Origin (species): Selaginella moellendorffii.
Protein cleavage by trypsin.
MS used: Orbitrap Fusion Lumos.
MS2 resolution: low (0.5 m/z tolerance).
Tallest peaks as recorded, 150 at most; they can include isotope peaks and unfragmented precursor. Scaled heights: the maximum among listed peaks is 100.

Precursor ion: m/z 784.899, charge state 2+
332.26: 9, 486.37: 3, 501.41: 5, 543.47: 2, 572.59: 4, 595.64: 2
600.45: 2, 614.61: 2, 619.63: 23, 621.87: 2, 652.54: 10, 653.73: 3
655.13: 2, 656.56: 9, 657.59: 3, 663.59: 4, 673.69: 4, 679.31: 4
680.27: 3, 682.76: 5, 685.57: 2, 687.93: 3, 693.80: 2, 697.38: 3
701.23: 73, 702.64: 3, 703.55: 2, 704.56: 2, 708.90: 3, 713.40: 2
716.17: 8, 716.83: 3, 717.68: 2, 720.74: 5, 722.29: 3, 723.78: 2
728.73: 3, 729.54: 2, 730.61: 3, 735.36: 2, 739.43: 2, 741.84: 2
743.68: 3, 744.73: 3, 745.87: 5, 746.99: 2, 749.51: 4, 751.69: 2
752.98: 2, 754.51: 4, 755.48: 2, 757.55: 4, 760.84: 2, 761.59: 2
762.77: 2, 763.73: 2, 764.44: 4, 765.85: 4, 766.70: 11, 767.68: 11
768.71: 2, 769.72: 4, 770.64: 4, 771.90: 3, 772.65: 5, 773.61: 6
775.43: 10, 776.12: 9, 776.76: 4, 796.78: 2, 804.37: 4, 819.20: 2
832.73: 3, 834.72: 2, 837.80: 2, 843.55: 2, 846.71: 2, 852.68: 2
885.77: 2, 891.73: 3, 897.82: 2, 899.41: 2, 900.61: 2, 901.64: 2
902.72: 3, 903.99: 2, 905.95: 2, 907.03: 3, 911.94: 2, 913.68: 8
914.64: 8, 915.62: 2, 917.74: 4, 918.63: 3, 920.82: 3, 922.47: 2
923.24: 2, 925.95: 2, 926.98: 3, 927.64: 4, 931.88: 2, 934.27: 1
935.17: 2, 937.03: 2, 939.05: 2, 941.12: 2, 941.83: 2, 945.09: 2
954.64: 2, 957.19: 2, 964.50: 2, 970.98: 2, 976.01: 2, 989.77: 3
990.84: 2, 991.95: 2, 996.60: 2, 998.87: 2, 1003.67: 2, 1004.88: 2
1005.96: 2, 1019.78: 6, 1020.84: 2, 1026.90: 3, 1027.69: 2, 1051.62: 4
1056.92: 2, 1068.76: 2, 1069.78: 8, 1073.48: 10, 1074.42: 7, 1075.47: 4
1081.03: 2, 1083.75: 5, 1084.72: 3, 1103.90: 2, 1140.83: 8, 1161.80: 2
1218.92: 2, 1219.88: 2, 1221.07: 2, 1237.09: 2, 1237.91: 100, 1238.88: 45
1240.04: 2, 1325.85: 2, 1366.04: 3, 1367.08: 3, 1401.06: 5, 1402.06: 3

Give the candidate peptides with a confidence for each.
PAYPGGIFNPFGFGK
Probability: 99%

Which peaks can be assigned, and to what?
332.26 b(3); 486.37 b(5); 619.63 y(12)²⁺; 652.54 y(6); 653.73 y(6) isotope; 656.56 b(7); 657.59 b(7) isotope; 701.23 y(13)²⁺; 766.70 y(7); 776.12 precursor-H2O²⁺; 913.68 y(8); 917.74 b(9); 918.63 b(9) isotope; 1083.75 y(10); 1084.72 y(10) isotope; 1140.83 y(11); 1161.80 b(11); 1237.91 y(12); 1238.88 y(12) isotope

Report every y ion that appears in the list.
y6, y7, y8, y10, y11, y12 and y13.